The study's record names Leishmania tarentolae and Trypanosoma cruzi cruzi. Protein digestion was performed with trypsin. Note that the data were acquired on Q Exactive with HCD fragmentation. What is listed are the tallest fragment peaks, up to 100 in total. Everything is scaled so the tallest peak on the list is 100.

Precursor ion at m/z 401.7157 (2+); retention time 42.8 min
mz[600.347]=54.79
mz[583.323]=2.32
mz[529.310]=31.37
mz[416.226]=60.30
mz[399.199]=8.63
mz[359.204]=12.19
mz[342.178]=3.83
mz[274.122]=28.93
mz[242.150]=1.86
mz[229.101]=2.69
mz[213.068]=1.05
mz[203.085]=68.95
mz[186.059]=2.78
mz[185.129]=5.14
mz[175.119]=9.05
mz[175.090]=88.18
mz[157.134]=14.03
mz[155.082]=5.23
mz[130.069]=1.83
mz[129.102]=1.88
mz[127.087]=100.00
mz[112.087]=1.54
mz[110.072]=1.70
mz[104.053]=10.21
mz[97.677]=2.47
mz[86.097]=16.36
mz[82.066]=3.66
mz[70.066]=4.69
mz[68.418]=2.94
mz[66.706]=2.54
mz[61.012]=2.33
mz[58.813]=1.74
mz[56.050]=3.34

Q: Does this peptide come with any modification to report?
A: None.

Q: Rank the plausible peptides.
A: AMALGPSR 0.99

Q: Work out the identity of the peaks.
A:
175.119: y1
359.204: y3
416.226: y4
529.310: y5
600.347: y6
203.085: b2
274.122: b3
342.178: y3-NH3
399.199: y4-NH3
583.323: y6-NH3
175.090: a2
127.087: internal GP-CO
155.082: internal GP
157.134: internal AL-CO
185.129: internal AL
242.150: internal ALG
70.066: imm P
86.097: imm L/I
104.053: imm M
112.087: imm R-NH3

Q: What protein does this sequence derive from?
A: Uncharacterized protein (LtaPh_2409100, A0A640KI98, Leishmania tarentolae), residues 365 to 372.

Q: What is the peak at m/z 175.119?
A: m/z 175.119 is labelled y1, which refers to the last residue (R), charge 1+.

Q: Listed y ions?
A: y1, y3, y4, y5 and y6.